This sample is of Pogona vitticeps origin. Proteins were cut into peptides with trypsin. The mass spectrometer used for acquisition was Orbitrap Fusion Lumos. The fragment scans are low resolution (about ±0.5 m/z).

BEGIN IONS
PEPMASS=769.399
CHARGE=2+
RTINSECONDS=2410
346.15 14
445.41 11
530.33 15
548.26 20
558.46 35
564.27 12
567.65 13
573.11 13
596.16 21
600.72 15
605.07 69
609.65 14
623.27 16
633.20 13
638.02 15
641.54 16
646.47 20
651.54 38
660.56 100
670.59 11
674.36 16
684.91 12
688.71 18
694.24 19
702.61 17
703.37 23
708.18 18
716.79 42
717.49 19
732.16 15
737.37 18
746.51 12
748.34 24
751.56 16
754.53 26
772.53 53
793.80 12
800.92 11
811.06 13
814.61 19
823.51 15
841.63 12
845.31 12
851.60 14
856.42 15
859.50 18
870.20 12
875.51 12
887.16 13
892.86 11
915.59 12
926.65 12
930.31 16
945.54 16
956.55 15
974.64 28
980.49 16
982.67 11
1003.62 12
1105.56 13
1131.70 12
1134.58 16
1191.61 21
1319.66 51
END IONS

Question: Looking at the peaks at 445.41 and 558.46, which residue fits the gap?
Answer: Spacing 113.05 -> leucine or isoleucine (L/I), residue mass 113.08.

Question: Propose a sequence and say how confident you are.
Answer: TSKKITISDC[Carbamidomethyl]GQLS (confidence 0.99)

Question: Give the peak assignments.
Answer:
- b12^2, 660.56
- b7, 772.53
- b12, 1319.66
- b13^2, 716.79
- b12-H2O^2, 651.54
- b5, 558.46
- b9, 974.64
- b7-H2O, 754.53
- y7-H2O, 748.34
- b11, 1191.61
- b8, 859.50
- y9, 980.49
- b10, 1134.58
- b9-H2O, 956.55
- a5, 530.33
- b8-H2O, 841.63
- y5, 564.27
- b4, 445.41